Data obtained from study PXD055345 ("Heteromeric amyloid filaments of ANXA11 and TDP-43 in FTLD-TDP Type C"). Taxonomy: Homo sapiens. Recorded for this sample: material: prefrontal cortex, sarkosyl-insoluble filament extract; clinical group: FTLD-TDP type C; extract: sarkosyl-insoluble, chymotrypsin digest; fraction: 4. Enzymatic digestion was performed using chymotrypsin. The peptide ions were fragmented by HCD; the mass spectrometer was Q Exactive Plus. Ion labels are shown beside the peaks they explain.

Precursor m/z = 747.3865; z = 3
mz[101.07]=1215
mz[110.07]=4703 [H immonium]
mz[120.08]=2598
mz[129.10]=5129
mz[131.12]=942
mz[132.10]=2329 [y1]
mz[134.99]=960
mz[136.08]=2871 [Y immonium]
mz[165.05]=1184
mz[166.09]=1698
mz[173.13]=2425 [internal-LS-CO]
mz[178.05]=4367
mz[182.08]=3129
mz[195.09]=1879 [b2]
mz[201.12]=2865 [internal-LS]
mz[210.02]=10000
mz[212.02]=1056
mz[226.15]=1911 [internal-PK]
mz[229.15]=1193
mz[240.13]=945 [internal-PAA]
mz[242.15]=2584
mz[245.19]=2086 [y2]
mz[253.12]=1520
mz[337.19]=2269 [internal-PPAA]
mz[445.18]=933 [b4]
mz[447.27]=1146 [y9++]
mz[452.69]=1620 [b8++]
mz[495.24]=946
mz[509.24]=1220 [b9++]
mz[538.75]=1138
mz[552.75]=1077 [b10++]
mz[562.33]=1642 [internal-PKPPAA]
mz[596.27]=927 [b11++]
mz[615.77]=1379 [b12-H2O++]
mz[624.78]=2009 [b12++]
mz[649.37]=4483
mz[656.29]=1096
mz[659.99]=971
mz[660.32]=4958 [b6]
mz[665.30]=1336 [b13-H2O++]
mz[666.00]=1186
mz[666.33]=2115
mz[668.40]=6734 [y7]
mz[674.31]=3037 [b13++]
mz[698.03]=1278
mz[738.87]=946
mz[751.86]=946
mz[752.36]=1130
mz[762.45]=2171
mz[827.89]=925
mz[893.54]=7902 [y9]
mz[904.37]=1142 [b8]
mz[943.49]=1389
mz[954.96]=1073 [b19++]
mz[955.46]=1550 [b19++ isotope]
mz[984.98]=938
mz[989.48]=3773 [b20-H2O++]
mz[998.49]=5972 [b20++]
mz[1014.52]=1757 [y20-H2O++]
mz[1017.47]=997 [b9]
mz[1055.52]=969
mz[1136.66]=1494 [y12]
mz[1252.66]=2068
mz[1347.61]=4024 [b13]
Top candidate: HGYSKSEDLSSGVPKPPAASIL
Estimated confidence: 99%
Modified residues: none
Elemental formula: C99H158N26O33
Mass error: -4.8 ppm
Matched intensity: 57%
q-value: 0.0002
Protein match: Ras/Rap GTPase-activating protein SynGAP (SYNGAP1, Q96PV0)
Position in protein: 980-1001
Precursor neutral mass: 2239.138 Da